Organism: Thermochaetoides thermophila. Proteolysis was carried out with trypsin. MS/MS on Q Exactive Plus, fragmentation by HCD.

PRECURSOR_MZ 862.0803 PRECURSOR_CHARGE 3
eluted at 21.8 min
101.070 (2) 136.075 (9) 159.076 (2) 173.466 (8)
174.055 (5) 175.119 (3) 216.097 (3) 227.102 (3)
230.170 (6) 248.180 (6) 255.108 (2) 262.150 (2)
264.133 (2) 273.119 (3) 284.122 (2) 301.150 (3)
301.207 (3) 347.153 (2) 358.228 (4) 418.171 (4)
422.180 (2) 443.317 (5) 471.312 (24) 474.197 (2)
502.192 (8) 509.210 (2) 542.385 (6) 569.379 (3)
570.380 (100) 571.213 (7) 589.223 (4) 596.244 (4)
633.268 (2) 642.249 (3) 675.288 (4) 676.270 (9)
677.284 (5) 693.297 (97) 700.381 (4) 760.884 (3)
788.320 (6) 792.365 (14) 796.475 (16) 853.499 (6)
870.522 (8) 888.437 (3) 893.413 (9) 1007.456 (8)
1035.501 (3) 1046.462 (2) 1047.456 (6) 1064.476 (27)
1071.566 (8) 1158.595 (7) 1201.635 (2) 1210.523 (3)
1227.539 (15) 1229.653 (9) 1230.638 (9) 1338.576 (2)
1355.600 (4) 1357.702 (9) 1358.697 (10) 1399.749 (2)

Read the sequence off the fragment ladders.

Precursor (3+) at m/z 862.0803: neutral mass 2583.219 Da.

For the y series, read from the C-terminus and start from water plus a proton (19.018):
y1 175.119: +156.101 = R
y2 262.150: +87.031 = S
y3 422.180: +160.030 = C(+57.02)
y4 509.210: +87.030 = S
y5 596.244: +87.034 = S
y6 693.297: +97.053 = P
y7 792.365: +99.068 = V
y8 893.413: +101.048 = T
y9 1007.456: +114.043 = N
y10 1064.476: +57.020 = G
y11 1227.539: +163.063 = Y
y12 1355.600: +128.061 = Q
How far from the last y ion to MH+? 1228.63 = a gap of unknown composition

b-ion series, N-terminus onward, starting at 1.007 (a proton):
b1 301.207: +300.200 = A with the terminal +229.16
b2 358.228: +57.021 = G
b3 471.312: +113.084 = L/I
b4 570.380: +99.068 = V
b6 796.475: +226.095 = possibly E + P (order not shown)
b7 853.499: +57.024 = G
b? 1071.566: +218.067 = possibly A + M(+15.99), or M + S (order not shown)
b? 1158.595: +87.029 = S
b? 1357.702: +199.107 = possibly A + Q (order not shown)

From b 1158.595, y 1355.600 and the neutral mass: 71.04 = A

What the steps support is [TMT6plex]-AGLV<gap 226.095>G<gap 218.067>SAQYGNTVPSSC[Carbamidomethyl]SR; they leave the rest open. Mass does not tell L from I, so L stands for either.

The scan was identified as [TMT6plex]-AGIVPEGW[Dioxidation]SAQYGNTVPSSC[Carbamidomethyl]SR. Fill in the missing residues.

Gap 226.095 -> PE (226.095)
Gap 218.067 -> W[Dioxidation] (218.069)
The peptide's calculated mass is 2583.223 Da.

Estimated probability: 90%
Interpreted peaks: Imm-Q = 101.070; Imm-Y = 136.075; internal SA = 159.076; y1 = 175.119; internal NT = 216.097; internal PE = 227.102; cleaved tag = 230.170; y4^2 = 255.108; y2 = 262.150; internal GNT = 273.119; internal PEG = 284.122; b1 = 301.207; y6^2 = 347.153; b2 = 358.228; y3 = 422.180; a3 = 443.317; b3 = 471.312; internal PEGW[Dioxidation] = 502.192; y4 = 509.210; a4 = 542.385; b4 = 570.380; internal PEGW[Dioxidation]S = 589.223; y5 = 596.244; y6-H2O = 675.288; y6-NH3 = 676.270; y6 = 693.297; y7 = 792.365; b6 = 796.475; b7 = 853.499; y8 = 893.413; y9 = 1007.456; y10-H2O = 1046.462; y10-NH3 = 1047.456; y10 = 1064.476; b8 = 1071.566; b9 = 1158.595; y11-NH3 = 1210.523; y11 = 1227.539; y12-NH3 = 1338.576; y12 = 1355.600; b11 = 1357.702; b11 isotope = 1358.697